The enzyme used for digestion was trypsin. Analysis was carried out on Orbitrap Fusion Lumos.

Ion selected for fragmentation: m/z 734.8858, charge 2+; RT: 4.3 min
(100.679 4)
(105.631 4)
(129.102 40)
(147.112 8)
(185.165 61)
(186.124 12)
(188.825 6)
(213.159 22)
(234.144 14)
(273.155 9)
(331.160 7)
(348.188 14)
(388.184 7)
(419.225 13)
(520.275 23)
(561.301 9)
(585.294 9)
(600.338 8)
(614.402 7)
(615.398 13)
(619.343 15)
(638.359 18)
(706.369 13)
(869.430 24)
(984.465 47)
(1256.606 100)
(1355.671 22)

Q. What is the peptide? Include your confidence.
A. IVSGKDYTVSANSK (prob. 0.99)

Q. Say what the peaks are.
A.
mz,ion
147.112,y1
234.144,y2
348.188,y3
419.225,y4
706.369,y7
869.430,y8
984.465,y9
585.294,y11^2
1256.606,y12
1355.671,y13
213.159,b2
600.338,b6
561.301,b11^2
129.102,y1-18
331.160,y3-17
185.165,a2
186.124,GK internal
273.155,SGK internal
388.184,SGKD internal